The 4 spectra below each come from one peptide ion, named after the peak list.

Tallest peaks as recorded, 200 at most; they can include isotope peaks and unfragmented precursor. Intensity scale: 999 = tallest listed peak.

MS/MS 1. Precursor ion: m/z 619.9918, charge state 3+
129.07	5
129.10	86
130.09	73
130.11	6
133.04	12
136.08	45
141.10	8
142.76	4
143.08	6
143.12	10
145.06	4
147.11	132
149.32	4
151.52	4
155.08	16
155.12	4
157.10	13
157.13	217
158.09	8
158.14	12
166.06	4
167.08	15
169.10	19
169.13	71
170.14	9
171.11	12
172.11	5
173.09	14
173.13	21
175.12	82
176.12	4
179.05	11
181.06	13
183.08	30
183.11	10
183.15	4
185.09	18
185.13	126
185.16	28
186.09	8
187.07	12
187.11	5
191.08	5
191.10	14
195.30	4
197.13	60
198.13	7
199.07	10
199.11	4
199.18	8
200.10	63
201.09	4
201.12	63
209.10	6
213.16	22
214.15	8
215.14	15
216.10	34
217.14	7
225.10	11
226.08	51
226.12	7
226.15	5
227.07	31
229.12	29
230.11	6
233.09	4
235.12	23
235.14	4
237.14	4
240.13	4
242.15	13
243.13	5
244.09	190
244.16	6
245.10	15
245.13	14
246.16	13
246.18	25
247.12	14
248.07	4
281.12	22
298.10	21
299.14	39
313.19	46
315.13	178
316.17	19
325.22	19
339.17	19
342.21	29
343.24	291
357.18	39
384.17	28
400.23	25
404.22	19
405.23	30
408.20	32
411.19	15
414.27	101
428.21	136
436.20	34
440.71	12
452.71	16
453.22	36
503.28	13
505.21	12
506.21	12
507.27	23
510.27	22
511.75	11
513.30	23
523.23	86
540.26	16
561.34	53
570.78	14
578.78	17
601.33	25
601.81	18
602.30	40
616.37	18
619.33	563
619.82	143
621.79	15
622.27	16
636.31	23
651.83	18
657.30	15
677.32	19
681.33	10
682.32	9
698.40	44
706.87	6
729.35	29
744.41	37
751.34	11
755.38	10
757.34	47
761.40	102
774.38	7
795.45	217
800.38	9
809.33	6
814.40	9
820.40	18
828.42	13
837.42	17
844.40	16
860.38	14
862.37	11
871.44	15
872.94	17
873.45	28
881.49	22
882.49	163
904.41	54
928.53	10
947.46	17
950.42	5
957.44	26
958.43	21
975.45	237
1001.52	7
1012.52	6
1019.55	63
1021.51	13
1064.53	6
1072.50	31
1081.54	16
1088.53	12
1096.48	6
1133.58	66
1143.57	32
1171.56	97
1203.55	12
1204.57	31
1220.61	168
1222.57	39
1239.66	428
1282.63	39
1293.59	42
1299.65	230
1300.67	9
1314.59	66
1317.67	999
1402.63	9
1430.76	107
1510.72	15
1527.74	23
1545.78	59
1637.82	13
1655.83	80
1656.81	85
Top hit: LAQDIPSNHSPHFAPVK
How sure: 0.99
Other possibilities: -
Calculated monoisotopic mass: 1856.9533 Da | Precursor error: +0.1 ppm | Precursor neutral mass: 1856.954 Da
Annotation: 147.11 (y1); 246.18 (y2); 343.24 (y3); 414.27 (y4); 561.34 (y5); 698.40 (y6); 795.45 (y7); 882.49 (y8); 1019.55 (y9); 510.27 (y9^2+); 1133.58 (y10); 1220.61 (y11); 1317.67 (y12); 1430.76 (y13); 1545.78 (y14); 837.42 (y15^2+); 872.94 (y16^2+); 185.13 (b2); 313.19 (b3); 428.21 (b4); 129.10 (y1-H2O); 130.09 (y1-NH3); 325.22 (y3-H2O); 601.81 (y11-H2O^2+); 602.30 (y11-NH3^2+); 1299.65 (y12-H2O); 706.87 (y13-H2O^2+); 1655.83 (y15-H2O); 1656.81 (y15-NH3); 828.42 (y15-H2O^2+); 411.19 (b4-NH3); 157.13 (a2); 141.10 (AP-CO internal); 157.10 (PS-CO internal); 167.08 (PS-H2O internal); 169.10 (AP internal); 169.13 (PV-CO internal); 172.11 (AQ-CO internal); 185.09 (PS internal); 197.13 (PV internal); 200.10 (AQ internal); 201.12 (DI-CO internal); 216.10 (QD-CO internal); 225.10 (HS internal); 229.12 (DI internal); 235.12 (PH internal); 244.09 (QD internal); 281.12 (PSN-H2O internal); 299.14 (PSN internal); 315.13 (AQD internal); 316.17 (FAP internal); 357.18 (QDI internal); 436.20 (PSNH internal); 523.23 (PSNHS internal); 130.11 (y1-H2O 13C); 158.14 (a2 13C); 170.14 (PV-CO internal 13C); 198.13 (PV internal 13C); 245.10 (QD internal 13C); 1300.67 (y12-H2O 13C)

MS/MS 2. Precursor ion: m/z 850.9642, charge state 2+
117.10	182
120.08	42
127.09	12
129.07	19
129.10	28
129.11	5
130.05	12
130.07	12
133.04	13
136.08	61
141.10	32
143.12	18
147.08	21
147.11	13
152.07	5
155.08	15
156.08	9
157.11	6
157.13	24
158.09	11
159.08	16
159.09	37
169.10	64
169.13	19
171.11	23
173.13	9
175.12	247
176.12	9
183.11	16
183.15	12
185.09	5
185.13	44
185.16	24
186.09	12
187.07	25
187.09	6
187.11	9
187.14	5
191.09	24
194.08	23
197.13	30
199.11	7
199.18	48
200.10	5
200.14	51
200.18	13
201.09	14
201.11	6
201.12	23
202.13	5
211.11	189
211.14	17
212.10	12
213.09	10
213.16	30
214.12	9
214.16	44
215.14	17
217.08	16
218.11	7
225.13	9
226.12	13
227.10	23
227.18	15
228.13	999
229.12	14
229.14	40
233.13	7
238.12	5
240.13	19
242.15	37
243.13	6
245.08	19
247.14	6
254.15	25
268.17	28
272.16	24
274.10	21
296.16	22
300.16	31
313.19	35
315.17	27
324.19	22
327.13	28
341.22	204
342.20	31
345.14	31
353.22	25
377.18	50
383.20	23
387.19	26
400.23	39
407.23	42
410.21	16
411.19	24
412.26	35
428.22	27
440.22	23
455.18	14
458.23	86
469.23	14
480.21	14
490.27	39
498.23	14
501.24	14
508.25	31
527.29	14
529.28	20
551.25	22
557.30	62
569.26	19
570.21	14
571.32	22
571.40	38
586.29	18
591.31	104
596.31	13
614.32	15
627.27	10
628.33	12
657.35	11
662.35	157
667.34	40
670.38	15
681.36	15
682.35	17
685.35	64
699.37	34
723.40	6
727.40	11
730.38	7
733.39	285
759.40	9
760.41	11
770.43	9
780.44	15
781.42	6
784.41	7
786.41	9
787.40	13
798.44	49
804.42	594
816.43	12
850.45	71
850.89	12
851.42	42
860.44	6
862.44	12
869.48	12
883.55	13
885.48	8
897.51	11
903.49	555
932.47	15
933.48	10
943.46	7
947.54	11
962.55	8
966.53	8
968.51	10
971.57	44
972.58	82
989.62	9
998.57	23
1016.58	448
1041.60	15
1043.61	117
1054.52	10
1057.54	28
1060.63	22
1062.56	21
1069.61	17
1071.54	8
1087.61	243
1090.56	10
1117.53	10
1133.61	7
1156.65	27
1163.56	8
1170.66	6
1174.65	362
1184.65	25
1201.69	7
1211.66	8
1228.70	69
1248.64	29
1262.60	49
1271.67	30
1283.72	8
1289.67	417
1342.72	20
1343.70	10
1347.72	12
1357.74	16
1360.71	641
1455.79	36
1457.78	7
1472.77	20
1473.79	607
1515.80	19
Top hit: VQIADSALVAAATLSDR
How sure: 0.99
Other possibilities: -
Calculated monoisotopic mass: 1699.9105 Da | Precursor error: +2.0 ppm | Precursor neutral mass: 1699.914 Da
Annotation: 175.12 (y1); 377.18 (y3); 490.27 (y4); 591.31 (y5); 662.35 (y6); 733.39 (y7); 804.42 (y8); 903.49 (y9); 1016.58 (y10); 1087.61 (y11); 1174.65 (y12); 1289.67 (y13); 1360.71 (y14); 1473.79 (y15); 228.13 (b2); 341.22 (b3); 412.26 (b4); 527.29 (b5); 614.32 (b6); 685.35 (b7); 798.44 (b8); 897.51 (b9); 1211.66 (b13); 157.11 (y1-H2O); 158.09 (y1-NH3); 786.41 (y8-H2O); 787.40 (y8-NH3); 885.48 (y9-H2O); 998.57 (y10-H2O); 1271.67 (y13-H2O); 1455.79 (y15-H2O); 211.11 (b2-NH3); 324.19 (b3-NH3); 596.31 (b6-H2O); 667.34 (b7-H2O); 200.14 (a2); 143.12 (VA-CO internal); 157.13 (IA-CO internal); 159.08 (SA internal); 171.11 (VA internal); 173.13 (LS-CO internal); 183.11 (LS-H2O internal); 185.13 (IA internal); 185.16 (LV-CO internal); 187.07 (AD internal); 187.14 (TL-CO internal); 197.13 (TL-H2O internal); 201.12 (LS internal); 213.16 (LV internal); 214.12 (AAA internal); 214.16 (QI-CO internal); 215.14 (TL internal); 242.15 (QI internal); 254.15 (SAL-H2O internal); 272.16 (SAL internal); 274.10 (ADS internal); 300.16 (IAD internal); 313.19 (QIA internal); 315.17 (AAAT internal); 345.14 (ADSA internal); 387.19 (IADS internal); 428.22 (QIAD internal); 176.12 (y1 13C); 202.13 (LS internal 13C); 229.14 (b2 13C)

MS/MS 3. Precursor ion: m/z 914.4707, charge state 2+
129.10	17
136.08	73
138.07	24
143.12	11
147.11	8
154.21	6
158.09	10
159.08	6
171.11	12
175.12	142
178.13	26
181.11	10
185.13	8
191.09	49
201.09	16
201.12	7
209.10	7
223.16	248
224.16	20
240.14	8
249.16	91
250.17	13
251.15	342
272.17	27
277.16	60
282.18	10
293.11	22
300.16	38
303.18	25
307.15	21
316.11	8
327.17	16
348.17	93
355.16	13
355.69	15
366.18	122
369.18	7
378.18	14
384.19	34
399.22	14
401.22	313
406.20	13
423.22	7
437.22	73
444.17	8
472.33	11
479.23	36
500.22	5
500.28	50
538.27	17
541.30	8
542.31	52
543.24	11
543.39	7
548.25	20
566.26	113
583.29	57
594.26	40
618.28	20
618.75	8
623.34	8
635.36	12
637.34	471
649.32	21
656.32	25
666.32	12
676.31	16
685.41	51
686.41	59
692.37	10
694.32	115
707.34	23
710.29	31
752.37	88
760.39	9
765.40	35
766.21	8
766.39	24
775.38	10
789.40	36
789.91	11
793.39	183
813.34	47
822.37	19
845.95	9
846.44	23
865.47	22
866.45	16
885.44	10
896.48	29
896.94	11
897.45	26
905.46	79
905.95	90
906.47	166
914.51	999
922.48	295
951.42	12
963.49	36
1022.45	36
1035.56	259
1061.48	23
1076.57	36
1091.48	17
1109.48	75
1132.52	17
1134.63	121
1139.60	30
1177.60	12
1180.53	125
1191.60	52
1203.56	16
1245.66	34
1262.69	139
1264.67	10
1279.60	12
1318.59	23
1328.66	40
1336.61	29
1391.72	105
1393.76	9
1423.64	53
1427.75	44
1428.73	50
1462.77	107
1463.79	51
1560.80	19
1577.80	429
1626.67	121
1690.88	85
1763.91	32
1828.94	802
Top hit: HIAARGGLPM[+15.9949]SAM[+15.9949]QLSR
How sure: 0.90
Other possibilities: -
Calculated monoisotopic mass: 1826.9244 Da | Precursor error: +1.4 ppm | Precursor neutral mass: 1826.927 Da
Annotation: 175.12 (y1); 583.29 (y10^2+); 1577.80 (y15); 789.40 (y15^2+); 1690.88 (y16); 845.95 (y16^2+); 251.15 (b2); 158.09 (y1-NH3); 223.16 (a2); 905.46 (p-H2O^2+); 224.16 (a2 13C); 789.91 (y15^2+ 13C)

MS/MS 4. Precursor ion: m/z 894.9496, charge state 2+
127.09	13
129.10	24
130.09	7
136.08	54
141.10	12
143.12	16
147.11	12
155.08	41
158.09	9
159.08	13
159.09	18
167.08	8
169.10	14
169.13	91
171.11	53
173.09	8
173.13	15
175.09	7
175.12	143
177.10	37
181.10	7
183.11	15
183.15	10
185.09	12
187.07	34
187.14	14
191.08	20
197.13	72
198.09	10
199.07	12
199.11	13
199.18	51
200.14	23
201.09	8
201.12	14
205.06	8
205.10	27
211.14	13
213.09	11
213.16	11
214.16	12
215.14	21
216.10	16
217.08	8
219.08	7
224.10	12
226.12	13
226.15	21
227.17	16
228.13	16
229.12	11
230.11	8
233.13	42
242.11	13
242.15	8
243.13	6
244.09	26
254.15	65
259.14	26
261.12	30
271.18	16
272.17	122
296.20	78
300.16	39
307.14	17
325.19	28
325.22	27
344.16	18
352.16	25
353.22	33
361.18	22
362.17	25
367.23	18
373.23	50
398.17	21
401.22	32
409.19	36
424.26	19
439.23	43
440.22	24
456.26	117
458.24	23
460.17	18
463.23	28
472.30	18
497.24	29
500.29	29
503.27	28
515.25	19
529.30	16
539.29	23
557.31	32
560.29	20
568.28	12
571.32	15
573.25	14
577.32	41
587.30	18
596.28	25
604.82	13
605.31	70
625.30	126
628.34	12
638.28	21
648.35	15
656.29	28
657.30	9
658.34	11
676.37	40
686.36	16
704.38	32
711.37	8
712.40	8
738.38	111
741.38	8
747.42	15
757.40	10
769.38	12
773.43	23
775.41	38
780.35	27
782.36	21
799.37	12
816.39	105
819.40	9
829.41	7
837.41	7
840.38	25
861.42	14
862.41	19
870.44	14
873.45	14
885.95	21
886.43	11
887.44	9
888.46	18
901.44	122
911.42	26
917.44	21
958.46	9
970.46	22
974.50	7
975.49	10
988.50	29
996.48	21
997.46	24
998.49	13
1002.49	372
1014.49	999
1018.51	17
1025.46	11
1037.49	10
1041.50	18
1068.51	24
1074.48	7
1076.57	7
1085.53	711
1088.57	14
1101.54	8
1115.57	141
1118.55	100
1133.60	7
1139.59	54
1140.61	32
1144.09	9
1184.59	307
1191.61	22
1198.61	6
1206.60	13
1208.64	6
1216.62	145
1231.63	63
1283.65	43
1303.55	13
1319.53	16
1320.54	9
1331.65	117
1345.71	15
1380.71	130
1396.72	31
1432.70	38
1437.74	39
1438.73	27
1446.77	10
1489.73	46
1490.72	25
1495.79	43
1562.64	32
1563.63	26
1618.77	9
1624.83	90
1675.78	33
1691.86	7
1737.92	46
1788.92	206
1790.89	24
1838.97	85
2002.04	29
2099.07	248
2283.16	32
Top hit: GFFGPVVAPTPTGAEADR
How sure: 0.99
Other possibilities: -
Calculated monoisotopic mass: 1787.8842 Da | Precursor error: +0.2 ppm | Precursor neutral mass: 1787.885 Da
Annotation: 175.12 (y1); 361.18 (y3); 816.39 (y8); 917.44 (y9); 1014.49 (y10); 1085.53 (y11); 1184.59 (y12); 1283.65 (y13); 1380.71 (y14); 1437.74 (y15); 205.10 (b2); 352.16 (b3); 409.19 (b4); 605.31 (b6); 704.38 (b7); 775.41 (b8); 158.09 (y1-NH3); 344.16 (y3-NH3); 799.37 (y8-NH3); 996.48 (y10-H2O); 997.46 (y10-NH3); 1068.51 (y11-NH3); 587.30 (b6-H2O); 686.36 (b7-H2O); 757.40 (b8-H2O); 177.10 (a2); 577.32 (a6); 747.42 (a8); 885.95 (p-H2O^2+); 886.43 (p-NH3^2+); 230.11 (TGA internal); 254.15 (GPV internal); 296.20 (PVV internal); 300.16 (TPT internal); 353.22 (GPVV internal); 367.23 (PVVA internal); 401.22 (FGPV internal)

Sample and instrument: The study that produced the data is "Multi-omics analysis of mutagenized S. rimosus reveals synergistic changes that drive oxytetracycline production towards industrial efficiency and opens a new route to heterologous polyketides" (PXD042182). Taxon: Streptomyces rimosus subsp. rimosus. For digestion, trypsin was used. MS/MS acquired on Q Exactive HF. These are deconvoluted peaks, so an ion of higher charge, the precursor included, can appear at its 1+ m/z.